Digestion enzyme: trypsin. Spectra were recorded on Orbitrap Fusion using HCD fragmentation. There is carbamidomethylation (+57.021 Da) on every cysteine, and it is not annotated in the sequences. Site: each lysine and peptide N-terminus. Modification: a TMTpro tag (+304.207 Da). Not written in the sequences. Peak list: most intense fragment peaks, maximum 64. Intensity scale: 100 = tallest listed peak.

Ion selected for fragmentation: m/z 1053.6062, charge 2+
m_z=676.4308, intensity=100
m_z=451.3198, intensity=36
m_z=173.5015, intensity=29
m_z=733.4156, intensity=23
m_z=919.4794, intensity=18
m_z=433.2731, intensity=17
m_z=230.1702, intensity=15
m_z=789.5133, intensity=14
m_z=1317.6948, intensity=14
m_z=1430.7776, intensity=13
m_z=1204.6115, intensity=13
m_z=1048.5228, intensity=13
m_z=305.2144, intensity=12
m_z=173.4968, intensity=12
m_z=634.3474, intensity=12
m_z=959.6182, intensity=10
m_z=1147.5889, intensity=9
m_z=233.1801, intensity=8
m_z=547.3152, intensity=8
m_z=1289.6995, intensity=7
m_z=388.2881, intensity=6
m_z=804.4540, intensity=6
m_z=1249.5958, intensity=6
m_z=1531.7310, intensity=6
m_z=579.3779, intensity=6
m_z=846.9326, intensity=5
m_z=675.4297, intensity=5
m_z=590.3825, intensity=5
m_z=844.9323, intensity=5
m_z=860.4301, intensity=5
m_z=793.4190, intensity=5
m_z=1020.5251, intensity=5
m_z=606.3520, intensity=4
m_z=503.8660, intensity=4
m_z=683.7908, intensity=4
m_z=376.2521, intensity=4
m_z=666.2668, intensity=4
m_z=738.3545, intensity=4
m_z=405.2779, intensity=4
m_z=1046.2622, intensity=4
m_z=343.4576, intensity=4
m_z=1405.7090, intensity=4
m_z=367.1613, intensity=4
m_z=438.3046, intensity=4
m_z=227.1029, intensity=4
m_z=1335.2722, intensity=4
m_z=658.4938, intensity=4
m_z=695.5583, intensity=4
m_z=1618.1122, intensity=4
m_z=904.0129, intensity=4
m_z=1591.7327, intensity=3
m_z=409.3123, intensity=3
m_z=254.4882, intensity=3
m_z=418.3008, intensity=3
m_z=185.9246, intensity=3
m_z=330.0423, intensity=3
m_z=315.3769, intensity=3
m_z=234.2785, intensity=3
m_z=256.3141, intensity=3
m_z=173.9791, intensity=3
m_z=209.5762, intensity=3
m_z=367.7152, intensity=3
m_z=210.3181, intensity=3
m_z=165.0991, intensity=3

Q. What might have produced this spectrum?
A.
#1 QNSVADEVGLLPQK	very high

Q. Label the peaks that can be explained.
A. 305.2144 (intact tag), 405.2779 (a1), 433.2731 (b1), 451.3198 (y1), 547.3152 (b2), 579.3779 (y2), 606.3520 (a3), 634.3474 (b3), 676.4308 (y3), 733.4156 (b4), 789.5133 (y4), 804.4540 (b5), 919.4794 (b6), 959.6182 (y6), 1020.5251 (a7), 1048.5228 (b7), 1147.5889 (b8), 1204.6115 (b9), 1289.6995 (a10), 1317.6948 (b10), 1430.7776 (b11)

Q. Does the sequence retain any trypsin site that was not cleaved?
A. Zero missed sites.

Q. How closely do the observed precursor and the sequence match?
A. The m/z should be 1053.6062 in theory, so the error is 0.0 ppm.

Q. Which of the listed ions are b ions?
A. b1, b2, b3, b4, b5, b6, b7, b8, b9, b10 and b11.

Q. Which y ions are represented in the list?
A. y1, y2, y3, y4 and y6.